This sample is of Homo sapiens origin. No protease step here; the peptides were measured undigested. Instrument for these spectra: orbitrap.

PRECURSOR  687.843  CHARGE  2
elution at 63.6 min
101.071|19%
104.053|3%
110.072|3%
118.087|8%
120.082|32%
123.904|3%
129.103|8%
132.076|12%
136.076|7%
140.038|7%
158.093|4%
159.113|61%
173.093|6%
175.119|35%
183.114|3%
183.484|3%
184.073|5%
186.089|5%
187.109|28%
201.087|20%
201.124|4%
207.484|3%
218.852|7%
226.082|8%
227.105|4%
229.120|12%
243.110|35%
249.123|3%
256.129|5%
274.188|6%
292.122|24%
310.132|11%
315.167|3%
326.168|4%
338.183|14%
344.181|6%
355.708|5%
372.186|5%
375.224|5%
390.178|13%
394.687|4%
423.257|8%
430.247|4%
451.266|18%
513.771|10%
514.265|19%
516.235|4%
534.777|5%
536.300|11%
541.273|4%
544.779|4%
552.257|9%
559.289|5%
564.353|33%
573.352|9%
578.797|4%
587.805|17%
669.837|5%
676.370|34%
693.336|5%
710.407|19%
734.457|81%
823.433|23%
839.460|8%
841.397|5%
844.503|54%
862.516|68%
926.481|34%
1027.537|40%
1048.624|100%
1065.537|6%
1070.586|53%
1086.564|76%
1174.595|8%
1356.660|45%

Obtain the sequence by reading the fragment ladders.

Precursor m/z 687.843, charge 2+, neutral mass 1373.671 Da.

Reading the y ions from the C-terminus, with water plus a proton (19.018) as the start:
y1 175.119: +156.101 = R
y2 274.188: +99.069 = V
y4 573.352: +299.164 = a mass that would fit L/I + W
y5 710.407: +137.055 = H
y6 839.460: +129.053 = E
y7 926.481: +87.021 = S
y8 1027.537: +101.056 = T
y9 1174.595: +147.058 = F
From the last y ion to the intact peptide (MH+): 200.08 = a mass that would fit A + E

Putting the steps together: (200.08 Da)FTSEH(299.164 Da)VR. This is not a full sequence.

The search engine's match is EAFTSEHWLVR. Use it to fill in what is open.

EA weighs 200.080, for the gap of 200.08.
WL weighs 299.163, for the gap of 299.164.
The whole peptide comes to 1373.673 Da, against 1373.671 measured.

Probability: 0.99
Identified fragments:
1027.537	y8+
175.119	y1+
926.481	y7+
120.082	F immonium
201.087	b2+
710.407	y5+
514.265	y8++
587.805	y9++
536.300	internal HWLV
573.352	y4+
1174.595	y9+
839.460	y6+
173.093	a2+
274.188	y2+
355.708	y5++
158.093	y1-NH3+
578.797	y9-H2O++
110.072	H immonium